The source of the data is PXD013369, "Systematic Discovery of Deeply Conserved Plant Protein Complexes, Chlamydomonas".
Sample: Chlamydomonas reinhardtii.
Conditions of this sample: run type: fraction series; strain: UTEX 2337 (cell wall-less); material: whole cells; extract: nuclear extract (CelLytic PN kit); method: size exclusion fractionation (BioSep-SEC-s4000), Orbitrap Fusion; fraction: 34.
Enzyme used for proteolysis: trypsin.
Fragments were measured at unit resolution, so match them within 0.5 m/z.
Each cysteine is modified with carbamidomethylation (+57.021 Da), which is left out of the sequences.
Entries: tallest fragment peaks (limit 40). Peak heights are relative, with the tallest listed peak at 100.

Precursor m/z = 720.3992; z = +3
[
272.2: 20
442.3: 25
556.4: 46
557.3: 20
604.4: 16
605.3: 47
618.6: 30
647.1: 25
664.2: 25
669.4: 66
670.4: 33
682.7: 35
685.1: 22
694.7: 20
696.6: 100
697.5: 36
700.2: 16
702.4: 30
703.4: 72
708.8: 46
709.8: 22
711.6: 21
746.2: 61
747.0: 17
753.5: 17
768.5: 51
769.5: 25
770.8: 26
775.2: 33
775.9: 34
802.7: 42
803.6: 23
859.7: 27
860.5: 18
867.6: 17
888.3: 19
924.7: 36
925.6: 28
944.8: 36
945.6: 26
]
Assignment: [Gln->pyro-Glu]-QVFADHKVDVLGVVINGLPR 90%
Mods: cyclisation to pyroglutamate on the N-terminus; Formula: C99H159N27O27; Error: -6.5 ppm; Explained intensity: 54%; Protein match: Phosphate acetyltransferase (CHLRE_17g699000v5, A0A2K3CNT9); Position in protein: 224-243; Taxon: Chlamydomonas reinhardtii; Measured neutral mass: 2158.176 Da
Matched peaks: [(272.2, "y2"), (442.3, "y4"), (556.4, "y5"), (557.3, "y5 isotope"), (618.6, "b11++"), (647.1, "b12++"), (669.4, "y6"), (670.4, "y6 isotope"), (696.6, "b13++"), (746.2, "b14++"), (768.5, "y7"), (769.5, "y7 isotope"), (802.7, "b15++"), (859.7, "b16++"), (867.6, "y8"), (888.3, "b17++"), (924.7, "y9"), (925.6, "y9 isotope"), (944.8, "b18++")]